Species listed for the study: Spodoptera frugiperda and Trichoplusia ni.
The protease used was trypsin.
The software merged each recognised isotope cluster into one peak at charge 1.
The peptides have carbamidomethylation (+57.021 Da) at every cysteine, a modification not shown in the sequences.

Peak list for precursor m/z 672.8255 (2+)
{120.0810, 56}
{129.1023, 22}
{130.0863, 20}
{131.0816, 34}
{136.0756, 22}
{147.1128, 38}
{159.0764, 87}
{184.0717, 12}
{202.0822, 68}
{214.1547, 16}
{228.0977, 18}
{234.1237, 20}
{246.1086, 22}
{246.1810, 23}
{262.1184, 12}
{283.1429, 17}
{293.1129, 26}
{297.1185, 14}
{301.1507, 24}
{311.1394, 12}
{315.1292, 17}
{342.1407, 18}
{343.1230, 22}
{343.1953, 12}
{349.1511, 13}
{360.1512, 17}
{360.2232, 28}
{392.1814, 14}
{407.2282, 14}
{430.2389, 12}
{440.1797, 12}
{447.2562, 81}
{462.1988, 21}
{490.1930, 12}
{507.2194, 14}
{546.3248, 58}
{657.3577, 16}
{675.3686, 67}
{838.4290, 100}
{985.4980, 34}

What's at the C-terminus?
Lysine (K)

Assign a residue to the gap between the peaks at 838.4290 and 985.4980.
The spacing comes out at 147.0690. That corresponds to phenylalanine (F), residue mass 147.0684.

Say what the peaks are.
F immonium: 120.08
y1-H2O: 129.10
y1-NH3: 130.09
a2: 131.08
Y immonium: 136.08
y1: 147.11
b2: 159.08
internal-SN-H2O: 184.07
internal-SN: 202.08
b3-H2O: 228.10
internal-NF-CO: 234.12
b3: 246.11
y2: 246.18
internal-NF: 262.12
internal-FY-CO: 283.14
internal-YE: 293.11
internal-VSN: 301.15
internal-FY: 311.14
b4-H2O: 342.14
b4-NH3: 343.12
y3-NH3: 343.20
internal-SNF: 349.15
b4: 360.15
y3: 360.22
internal-YEV: 392.18
internal-FYE: 440.18
y4: 447.26
b5-NH3: 490.19
b5: 507.22
y5: 546.32
y6-H2O: 657.36
y6: 675.37
y7: 838.43
y8: 985.50

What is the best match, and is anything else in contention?
TGSNFYEVSNVK (99%)

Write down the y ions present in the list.
y1, y2, y3, y4, y5, y6, y7 and y8.

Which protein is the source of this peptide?
Nucleolar GTP-binding protein 2 (SFRICE_030106, A0A2H1WTS7, Spodoptera frugiperda), residues 668 to 679; it is shared, with other genes numbering 1.